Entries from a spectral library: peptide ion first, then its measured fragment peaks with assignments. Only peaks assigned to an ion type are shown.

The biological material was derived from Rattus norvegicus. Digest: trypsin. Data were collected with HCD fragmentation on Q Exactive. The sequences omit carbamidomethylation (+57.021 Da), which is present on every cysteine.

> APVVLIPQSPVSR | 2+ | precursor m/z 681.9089
141.102 = 7 (a2), 169.097 = 17 (b2), 175.119 = 19 (y1), 268.166 = 20 (b3), 296.196 = 14 (internal PVV), 339.240 = 7 (a4),
367.233 = 21 (b4), 385.712 = 3 (y7++), 409.281 = 11 (internal PVVL), 452.323 = 9 (a5), 480.318 = 23 (b5), 522.366 = 4 (internal PVVLI),
565.407 = 4 (a6), 593.400 = 5 (b6), 673.362 = 3 (y6), 753.382 = 5 (y7-NH3), 770.415 = 100 (y7), 883.496 = 25 (y8),
996.586 = 28 (y9), 1095.653 = 13 (y10), 1194.719 = 4 (y11)
Probability correct: 99%

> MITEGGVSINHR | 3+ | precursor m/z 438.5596
158.093 = 8 (y1-NH3), 175.119 = 59 (y1), 217.137 = 100 (a2), 245.132 = 10 (b2), 305.159 = 6 (y5-NH3++), 312.181 = 7 (y2),
426.222 = 25 (y3), 539.307 = 12 (y4), 609.315 = 5 (y5-NH3), 626.338 = 42 (y5), 782.429 = 9 (y7), 839.446 = 45 (y8),
968.502 = 8 (y9)
Probability correct: 99%

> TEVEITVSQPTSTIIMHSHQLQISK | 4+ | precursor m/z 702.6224
147.113 = 35 (y1), 203.102 = 61 (a2), 231.098 = 100 (b2), 234.145 = 30 (y2), 312.155 = 12 (b3-H2O), 330.165 = 28 (b3),
342.202 = 13 (internal VEI), 347.228 = 20 (y3), 459.207 = 42 (b4), 475.287 = 20 (y4), 554.280 = 11 (b5-H2O), 572.289 = 25 (b5),
588.375 = 13 (y5), 655.327 = 47 (b6-H2O), 673.335 = 28 (b6), 754.387 = 13 (b7-H2O), 811.931 = 16 (y14++), 853.486 = 11 (y7),
862.448 = 16 (y15++), 910.987 = 72 (y16++), 940.515 = 22 (y8), 1010.011 = 14 (y18-NH3++), 1018.520 = 21 (y18++), 1077.562 = 27 (y9),
1191.584 = 26 (y10-NH3), 1208.601 = 27 (y10), 1321.703 = 13 (y11), 1322.682 = 15 (b24-NH3++)
Probability correct: 99%